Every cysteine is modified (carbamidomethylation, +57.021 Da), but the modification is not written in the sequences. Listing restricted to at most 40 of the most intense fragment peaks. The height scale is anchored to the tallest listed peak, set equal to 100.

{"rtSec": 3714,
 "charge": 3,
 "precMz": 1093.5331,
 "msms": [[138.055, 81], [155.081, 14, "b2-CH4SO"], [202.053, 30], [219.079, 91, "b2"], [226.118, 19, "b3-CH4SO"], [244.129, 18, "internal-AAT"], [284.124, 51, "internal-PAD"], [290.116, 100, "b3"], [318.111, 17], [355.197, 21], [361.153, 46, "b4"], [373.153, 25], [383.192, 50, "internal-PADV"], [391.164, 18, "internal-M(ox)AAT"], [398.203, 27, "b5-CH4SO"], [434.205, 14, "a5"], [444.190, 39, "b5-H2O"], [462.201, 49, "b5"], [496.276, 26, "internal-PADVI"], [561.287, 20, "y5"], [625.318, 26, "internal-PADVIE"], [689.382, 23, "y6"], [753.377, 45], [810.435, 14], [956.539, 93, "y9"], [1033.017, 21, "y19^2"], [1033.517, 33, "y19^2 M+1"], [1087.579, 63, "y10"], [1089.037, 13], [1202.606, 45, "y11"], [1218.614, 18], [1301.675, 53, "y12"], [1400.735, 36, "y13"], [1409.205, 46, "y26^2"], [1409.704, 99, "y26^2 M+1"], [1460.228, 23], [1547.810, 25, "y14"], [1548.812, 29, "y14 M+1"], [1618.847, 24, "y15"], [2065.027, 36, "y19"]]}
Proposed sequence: AM(ox)AATPADVIEQPDAYAFVVDMPGIKGDEIK, 90%
Mods: oxidation on M2
Calculated monoisotopic mass: 3277.5887 Da
Precursor error: -3.4 ppm
Bonds covered: 14 of 30
Organism: Brassica napus
Observed mass: 3277.577 Da
Order not fixed by the main ion series: A1-M2, P6-Q12, P13-Y16, P23-I25, G27-K31

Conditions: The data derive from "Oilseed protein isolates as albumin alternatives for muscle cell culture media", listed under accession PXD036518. Sample conditions: organism: Brassica napus; material: rapeseed protein isolate; extract: alkaline extraction, acid precipitation, soluble at pH 7.2, ultrafiltration 3 kDa. The peptides result from digestion with trypsin. Acquisition details: instrument Orbitrap Exploris 480, fragmentation HCD.